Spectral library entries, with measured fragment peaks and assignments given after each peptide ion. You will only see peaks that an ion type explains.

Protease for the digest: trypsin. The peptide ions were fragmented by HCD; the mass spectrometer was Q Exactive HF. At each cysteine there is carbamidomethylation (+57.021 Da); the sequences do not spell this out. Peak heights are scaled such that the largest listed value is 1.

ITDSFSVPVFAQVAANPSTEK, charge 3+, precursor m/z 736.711
120.081; 1.000 Imm-F
129.102; 0.251 y1-H2O
130.086; 0.085 y1-NH3
143.118; 0.072 internal-VA-CO
147.113; 0.191 y1
171.112; 0.064 internal-VA
186.087; 0.065 internal-AN
187.144; 0.185 a2
191.118; 0.102 internal-FA-CO
197.128; 0.292 b2-H2O
200.102; 0.124 internal-AQ
200.138; 0.064 internal-QV-CO
212.103; 0.110 internal-NP
215.139; 0.199 b2
219.113; 0.146 internal-FA
228.134; 0.100 internal-QV
299.172; 0.086 internal-AQV
312.154; 0.067 b3-H2O
344.197; 0.149 internal-PVF
347.171; 0.110 internal-FAQ
377.203; 0.085 y3
513.763; 0.056 y10-H2O++
543.290; 0.238 internal-PVFAQ
561.287; 0.585 y5
633.287; 0.074 b6-H2O
642.356; 0.059 internal-PVFAQV
675.329; 0.243 y6
732.354; 0.175 b7-H2O
746.368; 0.361 y7
750.365; 0.167 b7
817.404; 0.886 y8
916.473; 0.420 y9
928.474; 0.073 b9-H2O
946.487; 0.110 b9
1027.505; 0.132 y10-NH3
1044.535; 0.161 y10
1075.547; 0.055 b10-H2O
1115.569; 0.130 y11
1262.636; 0.100 y12
1458.756; 0.081 y14
How sure: firm

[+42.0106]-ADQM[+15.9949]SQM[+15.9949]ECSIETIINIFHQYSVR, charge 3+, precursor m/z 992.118
120.081; 0.063 Imm-F
136.076; 0.073 Imm-Y
175.119; 0.277 y1
216.098; 0.087 internal-SQ
228.134; 0.069 internal-IN
229.082; 0.439 b2
235.075; 0.073 internal-M[+15.9949]S
244.093; 0.907 internal-DQ
259.074; 0.130 internal-M[+15.9949]E-H2O
274.187; 0.070 y2
276.101; 0.107 internal-QM[+15.9949]
277.083; 0.089 internal-M[+15.9949]E
339.129; 0.086 b3-H2O
345.123; 0.104 internal-QM[+15.9949]S-H2O
357.140; 0.611 b3
361.219; 0.179 y3
363.133; 0.186 internal-QM[+15.9949]S
391.128; 0.218 internal-DQM[+15.9949]
437.115; 0.085 internal-M[+15.9949]EC
440.178; 0.160 b4-CH4SO
468.739; 0.085 y7++
478.159; 0.062 internal-DQM[+15.9949]S
486.165; 0.167 b4-H2O
487.152; 0.078 b4-NH3
490.196; 0.060 internal-ECSI
492.174; 0.067 internal-SQM[+15.9949]E
504.175; 0.695 b4
524.283; 0.263 y4
573.202; 0.083 b5-H2O
582.301; 0.150 y9++
591.214; 0.099 b5
638.843; 0.212 y10++
652.339; 0.439 y5
695.388; 0.093 y11++
745.909; 0.141 y12++
789.400; 0.698 y6
810.432; 0.213 y13++
866.299; 0.091 b7
866.977; 0.113 y14++
910.491; 0.235 y15++
936.468; 1.000 y7
981.997; 0.060 y16-NH3++
990.502; 0.350 y16++
1046.023; 0.105 y17-H2O++
1049.553; 0.314 y8
1055.030; 0.309 y17++
1096.548; 0.191 y18-CH4SO++
1120.036; 0.063 y18-NH3++
1128.550; 0.334 y18++
1146.568; 0.063 y9-NH3
1163.596; 0.977 y9
1183.575; 0.061 y19-H2O++
1184.062; 0.190 y19-NH3++
1192.574; 0.108 y19++
1204.086; 0.267 y20-CH4SO++
1227.085; 0.082 y20-H2O++
1236.086; 0.422 y20++
1276.678; 0.899 y10
1389.765; 0.278 y11
1490.811; 0.392 y12
1619.859; 0.402 y13
1732.937; 0.102 y14
1819.978; 0.111 y15
How sure: firm

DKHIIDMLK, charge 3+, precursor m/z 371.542
129.102; 0.964 y1-H2O
130.086; 0.728 y1-NH3
147.113; 1.000 y1
191.097; 0.174 b3++
201.123; 0.071 internal-ID-CO
219.079; 0.261 internal-DM-CO
223.156; 0.078 internal-HI-CO
226.119; 0.186 b2-H2O
229.118; 0.132 internal-ID
242.186; 0.105 y2-H2O
244.129; 0.146 b2
247.074; 0.320 internal-DM
251.150; 0.152 internal-HI
260.197; 0.496 y2
266.161; 0.043 internal-KH
342.201; 0.068 internal-IID
353.193; 0.056 a3
360.157; 0.206 internal-IDM
361.694; 0.274 b6++
363.177; 0.641 b3-H2O
365.867; 0.039 precursor-NH3+++
379.244; 0.063 internal-KHI
381.188; 0.498 b3
391.238; 0.311 y3
435.250; 0.089 y7++
466.276; 0.139 a4
476.260; 0.057 b4-H2O
479.260; 0.065 internal-HIID
488.256; 0.059 y4-H2O
494.272; 0.461 b4
499.293; 0.042 y8++
506.264; 0.751 y4
607.360; 0.095 b5
619.349; 0.354 y5
722.384; 0.190 b6
732.434; 0.066 y6
853.426; 0.098 b7
How sure: firm

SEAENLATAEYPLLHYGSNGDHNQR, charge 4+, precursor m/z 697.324
136.076; 0.624 Imm-Y
145.097; 0.278 internal-AT-CO
155.081; 0.133 internal-AT-H2O
157.133; 0.112 internal-LA-CO
173.092; 0.363 internal-AT
175.119; 0.152 y1
183.149; 0.110 internal-PL-CO
185.129; 0.108 internal-LA
189.087; 0.379 a2
200.139; 0.212 internal-NL-CO
201.087; 0.283 internal-EA
211.144; 0.113 internal-PL
217.081; 0.572 b2
228.134; 0.199 internal-NL
244.092; 0.108 internal-EN
288.118; 0.216 b3
299.173; 0.076 internal-NLA
302.134; 0.175 internal-TAE
315.130; 0.186 internal-AEN
417.159; 0.072 b4
514.179; 0.108 b5-NH3
536.594; 0.185 y14+++
554.279; 0.282 y4
574.247; 0.117 y10++
590.941; 0.070 y15+++
642.776; 0.365 y11++
644.285; 0.108 b6
699.315; 0.191 y12++
755.867; 0.072 y13++
795.878; 0.128 y14-NH3++
804.387; 1.000 y14++
885.918; 0.386 y15++
927.392; 0.084 y8
941.436; 0.096 y16-H2O++
941.925; 0.107 y16-NH3++
950.441; 0.244 y16++
984.421; 0.336 y9
985.959; 0.260 y17++
1036.488; 0.248 y18++
1063.488; 0.068 y19-NH3++
1072.002; 0.178 y19++
1147.486; 0.354 y10
1284.545; 0.248 y11
1397.622; 0.073 y12
1607.762; 0.071 y14
How sure: firm